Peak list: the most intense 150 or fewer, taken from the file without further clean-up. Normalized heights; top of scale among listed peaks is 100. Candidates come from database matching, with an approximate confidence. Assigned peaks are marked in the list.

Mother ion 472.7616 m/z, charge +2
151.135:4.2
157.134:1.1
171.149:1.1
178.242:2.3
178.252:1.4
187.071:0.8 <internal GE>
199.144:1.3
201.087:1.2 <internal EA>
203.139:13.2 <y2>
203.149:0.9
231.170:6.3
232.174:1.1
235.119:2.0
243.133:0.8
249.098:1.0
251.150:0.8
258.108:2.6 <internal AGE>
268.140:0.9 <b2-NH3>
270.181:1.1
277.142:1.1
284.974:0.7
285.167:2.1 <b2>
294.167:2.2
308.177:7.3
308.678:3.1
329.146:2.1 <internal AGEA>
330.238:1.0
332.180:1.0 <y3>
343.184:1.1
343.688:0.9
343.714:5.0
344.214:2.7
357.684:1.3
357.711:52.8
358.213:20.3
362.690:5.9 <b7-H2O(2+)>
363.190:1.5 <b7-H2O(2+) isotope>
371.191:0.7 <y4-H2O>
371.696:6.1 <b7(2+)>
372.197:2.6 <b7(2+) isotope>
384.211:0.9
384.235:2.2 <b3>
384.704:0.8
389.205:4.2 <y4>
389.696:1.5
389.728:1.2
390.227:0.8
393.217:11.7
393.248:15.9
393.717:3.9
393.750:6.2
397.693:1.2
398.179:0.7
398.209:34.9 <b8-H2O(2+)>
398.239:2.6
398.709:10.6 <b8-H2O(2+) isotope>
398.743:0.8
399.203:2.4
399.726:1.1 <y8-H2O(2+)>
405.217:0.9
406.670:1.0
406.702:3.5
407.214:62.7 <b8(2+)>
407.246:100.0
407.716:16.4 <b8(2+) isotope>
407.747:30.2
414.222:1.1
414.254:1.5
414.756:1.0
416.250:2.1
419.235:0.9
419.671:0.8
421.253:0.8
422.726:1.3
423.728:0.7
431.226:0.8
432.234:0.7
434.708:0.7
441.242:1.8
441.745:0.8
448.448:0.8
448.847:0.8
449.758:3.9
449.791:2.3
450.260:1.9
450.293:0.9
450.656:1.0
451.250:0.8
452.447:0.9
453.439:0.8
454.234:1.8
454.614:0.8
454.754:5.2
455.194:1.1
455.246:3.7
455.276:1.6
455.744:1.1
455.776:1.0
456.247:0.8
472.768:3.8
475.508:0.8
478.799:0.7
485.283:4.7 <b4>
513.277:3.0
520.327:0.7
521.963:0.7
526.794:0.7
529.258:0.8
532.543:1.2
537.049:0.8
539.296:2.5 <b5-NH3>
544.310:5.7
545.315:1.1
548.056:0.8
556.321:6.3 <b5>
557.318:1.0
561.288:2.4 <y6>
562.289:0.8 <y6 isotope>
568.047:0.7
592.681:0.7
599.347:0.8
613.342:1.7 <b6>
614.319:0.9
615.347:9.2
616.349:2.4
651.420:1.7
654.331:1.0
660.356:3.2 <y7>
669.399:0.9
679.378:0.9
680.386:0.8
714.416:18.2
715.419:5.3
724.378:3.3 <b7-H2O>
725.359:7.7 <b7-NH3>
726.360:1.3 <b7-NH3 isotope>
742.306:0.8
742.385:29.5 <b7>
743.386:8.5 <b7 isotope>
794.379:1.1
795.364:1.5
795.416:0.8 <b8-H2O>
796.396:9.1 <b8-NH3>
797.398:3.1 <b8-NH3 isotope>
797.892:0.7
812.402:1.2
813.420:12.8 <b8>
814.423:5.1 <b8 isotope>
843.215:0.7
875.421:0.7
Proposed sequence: QRVTAGEAL
Conf.: 99%
Other possibilities: none in contention
Modified residues: none | Theoretical neutral mass: 943.5087 Da | Error: -0.0 ppm | Intensity explained: 39% | Bonds covered: 7 of 8 | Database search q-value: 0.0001 | Source protein: Mitogen-activated protein kinase 12 (MAPK12, P53778) | Observed mass: 943.509 Da | Order not fixed by the main ion series: Q1-R2
Looks chimeric with: HRHIAVVL, charge 2, m/z 472.79; its peaks: y2 231.17, b2 294.17, y3 330.24, b3 431.23, b4 544.31, b5 615.35, y6 651.42, b6 714.42

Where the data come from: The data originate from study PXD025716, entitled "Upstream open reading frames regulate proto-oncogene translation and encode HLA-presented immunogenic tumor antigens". Taxon: Homo sapiens. Recorded for this sample: material: CD34-enriched hematopoietic progenitor cells from mobilized blood; clinical group: benign (no hematological malignancy); extract: HLA class I peptides (W6/32 immunoaffinity); method: nano-LC-MS/MS, Orbitrap Fusion Lumos, CID, positive. Which protease was used? None; the peptides were measured undigested. Ions fragmented via CID.